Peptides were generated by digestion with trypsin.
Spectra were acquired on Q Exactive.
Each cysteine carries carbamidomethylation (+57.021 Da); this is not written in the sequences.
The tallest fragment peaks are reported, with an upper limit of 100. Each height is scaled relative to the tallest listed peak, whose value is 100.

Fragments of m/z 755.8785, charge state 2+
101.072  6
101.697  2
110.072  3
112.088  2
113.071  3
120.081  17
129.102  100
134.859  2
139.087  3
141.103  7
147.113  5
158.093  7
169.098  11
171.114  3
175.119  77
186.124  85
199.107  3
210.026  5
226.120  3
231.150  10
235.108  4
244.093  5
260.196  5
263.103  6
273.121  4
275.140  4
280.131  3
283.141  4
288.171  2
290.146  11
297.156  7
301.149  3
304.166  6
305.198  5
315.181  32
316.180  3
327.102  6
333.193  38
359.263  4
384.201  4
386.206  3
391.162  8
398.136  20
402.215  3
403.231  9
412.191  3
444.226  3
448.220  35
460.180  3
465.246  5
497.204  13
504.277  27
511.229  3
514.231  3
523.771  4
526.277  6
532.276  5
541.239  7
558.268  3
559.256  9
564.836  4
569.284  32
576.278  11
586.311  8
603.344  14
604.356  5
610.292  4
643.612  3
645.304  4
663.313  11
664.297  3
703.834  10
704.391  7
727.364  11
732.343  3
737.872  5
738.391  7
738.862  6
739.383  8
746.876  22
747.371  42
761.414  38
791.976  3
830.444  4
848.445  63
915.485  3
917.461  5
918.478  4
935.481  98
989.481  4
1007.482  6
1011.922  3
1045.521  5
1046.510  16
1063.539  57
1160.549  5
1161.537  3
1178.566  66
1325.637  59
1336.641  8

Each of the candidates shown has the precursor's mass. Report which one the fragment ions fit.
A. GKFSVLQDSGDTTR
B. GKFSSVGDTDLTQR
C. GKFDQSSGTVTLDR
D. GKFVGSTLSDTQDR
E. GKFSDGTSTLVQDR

Candidate C, GKFDQSSGTVTLDR. The counts of b and y ions that match are 8 for A, 8 for B, 21 for C, 9 for D and 9 for E.

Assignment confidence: 0.99
Fragment assignments:
- 175.119: y1
- 290.146: y2
- 403.231: y3
- 504.277: y4
- 603.344: y5
- 704.391: y6
- 761.414: y7
- 848.445: y8
- 935.481: y9
- 1063.539: y10
- 532.276: y10²⁺
- 1178.566: y11
- 1325.637: y12
- 727.364: y13²⁺
- 186.124: b2
- 333.193: b3
- 448.220: b4
- 576.278: b5
- 663.313: b6
- 1007.482: b10
- 1336.641: b13
- 158.093: y1-NH3
- 273.121: y2-NH3
- 386.206: y3-NH3
- 830.444: y8-H2O
- 917.461: y9-H2O
- 1045.521: y10-H2O
- 1046.510: y10-NH3
- 1160.549: y11-H2O
- 1161.537: y11-NH3
- 169.098: b2-NH3
- 315.181: b3-H2O
- 558.268: b5-H2O
- 559.256: b5-NH3
- 645.304: b6-H2O
- 305.198: a3
- 746.876: p-H2O²⁺
- 747.371: p-NH3²⁺
- 235.108: internal FD-CO
- 244.093: internal DQ
- 263.103: internal FD
- 391.162: internal FDQ
- 101.072: imm Q
- 112.088: imm R-NH3
- 120.081: imm F